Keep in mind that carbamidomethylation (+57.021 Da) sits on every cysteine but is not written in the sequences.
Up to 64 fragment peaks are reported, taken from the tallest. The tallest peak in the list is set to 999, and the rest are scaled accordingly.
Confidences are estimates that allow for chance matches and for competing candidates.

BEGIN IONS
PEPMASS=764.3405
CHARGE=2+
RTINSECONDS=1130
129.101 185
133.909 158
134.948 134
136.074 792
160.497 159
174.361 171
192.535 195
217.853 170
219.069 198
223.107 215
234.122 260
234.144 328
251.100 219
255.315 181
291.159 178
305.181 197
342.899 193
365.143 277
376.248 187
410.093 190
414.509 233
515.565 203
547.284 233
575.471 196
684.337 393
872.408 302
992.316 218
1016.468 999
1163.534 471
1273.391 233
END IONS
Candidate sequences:
- YSNFGSSTHQNASK (99%)
Modifications: none; Elemental formula: C64H94N20O24; Calculated monoisotopic mass: 1526.6750 Da; Precursor mass error: -5.6 ppm; Matched intensity: 57%; Peptide ends: one end was not made by the enzyme; Order taken from the database: Y1-S2, G5-S6, S7-T8, Q10-N11, S13-K14
Annotated peaks: y1-H2O (129.101); Y immonium (136.074); a2 (223.107); y2 (234.144); b2 (251.100); y3 (305.181); b3 (365.143); y5 (547.284); y6 (684.337); y8 (872.408); y10 (1016.468); y11 (1163.534)

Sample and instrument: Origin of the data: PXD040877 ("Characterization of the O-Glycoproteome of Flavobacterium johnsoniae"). Sample origin: Flavobacterium johnsoniae UW101. The sample: strain: UW101; material: soluble fraction; extract: SDS-PAGE gel bands, trypsin digest. Digestion: trypsin. Instrument: Orbitrap Fusion Lumos.